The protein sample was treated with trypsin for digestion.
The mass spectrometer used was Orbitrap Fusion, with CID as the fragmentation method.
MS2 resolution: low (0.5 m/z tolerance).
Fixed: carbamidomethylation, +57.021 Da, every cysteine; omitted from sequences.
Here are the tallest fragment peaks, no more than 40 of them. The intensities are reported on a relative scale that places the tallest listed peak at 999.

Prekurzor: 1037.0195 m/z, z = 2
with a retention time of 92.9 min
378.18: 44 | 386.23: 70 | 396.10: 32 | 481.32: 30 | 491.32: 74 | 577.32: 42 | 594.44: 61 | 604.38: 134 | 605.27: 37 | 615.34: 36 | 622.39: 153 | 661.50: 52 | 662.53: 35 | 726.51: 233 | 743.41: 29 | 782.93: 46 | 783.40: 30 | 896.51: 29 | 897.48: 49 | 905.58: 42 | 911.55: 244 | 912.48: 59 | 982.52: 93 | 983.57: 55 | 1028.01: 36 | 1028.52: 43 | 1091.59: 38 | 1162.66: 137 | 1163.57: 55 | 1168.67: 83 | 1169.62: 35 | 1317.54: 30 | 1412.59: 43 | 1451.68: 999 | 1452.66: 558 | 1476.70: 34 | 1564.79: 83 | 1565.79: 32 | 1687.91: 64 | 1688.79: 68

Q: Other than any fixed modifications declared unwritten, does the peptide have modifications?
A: No, none to report.

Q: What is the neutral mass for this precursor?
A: A neutral mass of 2072.024 Da follows from (m/z − 1.00728) × 2.

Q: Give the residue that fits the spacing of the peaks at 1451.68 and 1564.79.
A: The observed gap, 113.11, agrees with the residue mass of leucine or isoleucine (L/I), 113.08.

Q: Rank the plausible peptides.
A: FFTLLPGEGEAPAQTQPNR (confidence 99%)

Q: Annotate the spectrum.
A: 378.18 b(3)-18, 386.23 y(3), 396.10 b(3), 481.32 a(4), 491.32 b(4)-18, 594.44 a(5), 604.38 b(5)-18, 605.27 b(5)-18 M+1, 615.34 y(5), 622.39 b(5), 726.51 y(14)^2+, 743.41 y(6), 782.93 y(15)^2+, 905.58 b(8), 911.55 y(8), 912.48 y(8) M+1, 982.52 y(9), 983.57 y(9) M+1, 1028.01 precursor-18^2+, 1091.59 b(10), 1162.66 b(11), 1163.57 b(11) M+1, 1168.67 y(11), 1169.62 y(11) M+1, 1451.68 y(14), 1452.66 y(14) M+1, 1564.79 y(15), 1565.79 y(15) M+1, 1687.91 b(16), 1688.79 b(16) M+1